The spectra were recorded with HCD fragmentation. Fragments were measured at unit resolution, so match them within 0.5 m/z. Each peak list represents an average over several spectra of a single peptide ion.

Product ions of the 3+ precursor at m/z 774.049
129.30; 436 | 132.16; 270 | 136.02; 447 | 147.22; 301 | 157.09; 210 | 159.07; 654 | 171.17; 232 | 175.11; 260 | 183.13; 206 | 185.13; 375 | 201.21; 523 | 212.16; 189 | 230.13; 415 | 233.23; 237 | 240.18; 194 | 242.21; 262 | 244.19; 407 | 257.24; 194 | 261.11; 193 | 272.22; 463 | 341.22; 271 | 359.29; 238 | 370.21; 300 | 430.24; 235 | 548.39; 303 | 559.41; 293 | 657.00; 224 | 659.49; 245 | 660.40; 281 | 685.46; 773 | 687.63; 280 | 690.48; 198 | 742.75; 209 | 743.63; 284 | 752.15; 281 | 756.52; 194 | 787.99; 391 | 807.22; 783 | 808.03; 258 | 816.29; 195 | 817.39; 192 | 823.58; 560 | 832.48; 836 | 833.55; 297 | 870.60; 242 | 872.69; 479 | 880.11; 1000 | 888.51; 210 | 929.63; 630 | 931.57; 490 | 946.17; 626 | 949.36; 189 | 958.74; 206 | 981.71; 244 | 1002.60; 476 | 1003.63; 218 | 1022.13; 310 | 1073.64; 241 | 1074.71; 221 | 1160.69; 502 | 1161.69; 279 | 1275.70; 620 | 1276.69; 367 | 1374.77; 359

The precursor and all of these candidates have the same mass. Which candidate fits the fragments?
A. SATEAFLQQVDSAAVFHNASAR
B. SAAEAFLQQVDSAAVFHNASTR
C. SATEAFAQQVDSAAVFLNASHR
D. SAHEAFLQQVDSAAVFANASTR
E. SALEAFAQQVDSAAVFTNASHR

B
Looking at matched b and y ions, we get 4 for A, 21 for B, 4 for C, 6 for D and 17 for E.

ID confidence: 99%
Annotation: 175.11 y1 | 548.39 y5 | 685.46 y6 | 832.48 y7 | 931.57 y8 | 1002.60 y9 | 1073.64 y10 | 1275.70 y12 | 1374.77 y13 | 752.15 y14^2 | 816.29 y15^2 | 872.69 y16^2 | 946.17 y17^2 | 981.71 y18^2 | 159.07 b2 | 230.13 b3 | 359.29 b4 | 430.24 b5 | 690.48 b7 | 212.16 b3-18 | 341.22 b4-18 | 559.41 b6-18 | 1160.69 y11 or b11 | 833.55 y7+i | 1003.63 y9+i | 1276.69 y12+i